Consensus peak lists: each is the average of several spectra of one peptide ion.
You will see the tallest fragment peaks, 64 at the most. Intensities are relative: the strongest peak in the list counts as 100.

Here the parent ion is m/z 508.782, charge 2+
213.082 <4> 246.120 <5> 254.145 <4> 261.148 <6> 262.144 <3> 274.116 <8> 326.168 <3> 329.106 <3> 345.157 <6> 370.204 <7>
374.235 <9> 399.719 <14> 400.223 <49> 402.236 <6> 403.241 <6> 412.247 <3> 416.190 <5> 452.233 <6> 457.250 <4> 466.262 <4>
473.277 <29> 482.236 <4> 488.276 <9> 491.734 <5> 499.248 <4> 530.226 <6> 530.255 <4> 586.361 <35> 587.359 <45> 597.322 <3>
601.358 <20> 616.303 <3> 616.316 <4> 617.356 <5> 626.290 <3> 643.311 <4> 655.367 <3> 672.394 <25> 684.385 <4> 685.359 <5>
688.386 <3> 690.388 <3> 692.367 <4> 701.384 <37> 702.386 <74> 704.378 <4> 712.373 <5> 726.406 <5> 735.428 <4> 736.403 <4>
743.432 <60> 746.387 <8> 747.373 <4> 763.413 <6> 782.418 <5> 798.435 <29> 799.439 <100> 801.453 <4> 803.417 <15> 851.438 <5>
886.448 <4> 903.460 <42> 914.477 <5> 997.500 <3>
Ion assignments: b(2) at 274.116, b(3) at 345.157, internal AALN at 370.204, y(3) at 374.235, internal ALNI at 412.247, b(4) at 416.190, y(8)++ at 452.233, y(4) at 488.276, y(5) at 601.358, b(6)-NH3 at 626.290, b(6) at 643.311, y(6)-NH3 at 655.367, y(6) at 672.394, y(7)-NH3 at 726.406, y(7) at 743.432, y(8) at 903.460
First choice: LC(+57.02)AALNINK (0.99)
Molecular formula: C43H77N13O13S
Monoisotopic mass: 1015.5485 Da
Share of listed intensity explained: 27%
Backbone bonds with an ion: 6 of 8

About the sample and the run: The sample analysed here came from Zea mays. Ions fragmented via CID.